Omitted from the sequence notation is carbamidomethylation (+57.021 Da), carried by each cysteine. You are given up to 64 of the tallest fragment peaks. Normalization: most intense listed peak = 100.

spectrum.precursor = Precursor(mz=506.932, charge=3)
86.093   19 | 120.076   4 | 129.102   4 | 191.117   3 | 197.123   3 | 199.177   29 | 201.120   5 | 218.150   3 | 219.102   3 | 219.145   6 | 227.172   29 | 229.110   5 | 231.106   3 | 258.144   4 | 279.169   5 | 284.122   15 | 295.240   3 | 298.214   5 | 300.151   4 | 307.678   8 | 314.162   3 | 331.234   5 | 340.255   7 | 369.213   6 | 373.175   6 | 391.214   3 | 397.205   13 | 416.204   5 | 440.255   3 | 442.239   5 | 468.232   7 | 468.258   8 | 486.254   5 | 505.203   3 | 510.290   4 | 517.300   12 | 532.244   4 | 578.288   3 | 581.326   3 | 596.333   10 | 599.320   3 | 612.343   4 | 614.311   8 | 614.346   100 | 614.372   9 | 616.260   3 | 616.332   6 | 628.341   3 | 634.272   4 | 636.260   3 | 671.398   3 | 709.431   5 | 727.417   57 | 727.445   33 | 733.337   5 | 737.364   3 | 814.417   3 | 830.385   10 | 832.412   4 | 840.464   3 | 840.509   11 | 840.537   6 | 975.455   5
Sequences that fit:
1. IIAFVGSPVEDNEK selected as M+1	0.85
PTMs: none
Chemical formula: C68H108N16O23
Monoisotopic mass: 1516.7773 Da
Intensity explained: 18%
Backbone bonds with an ion: 5 of 13
Order taken from the database: F4-S7, E10-K14
Peak annotations:
b2: 227.17
a2: 199.18
y7: 830.39
y3-NH3: 373.18
b3: 298.21
y6: 733.34
y5: 634.27
y1-H2O: 129.10
y2-H2O: 258.14
y5-H2O: 616.26

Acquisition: Species of origin: Homo sapiens. For digestion, trypsin was used. The data come from TripleTOF 5600.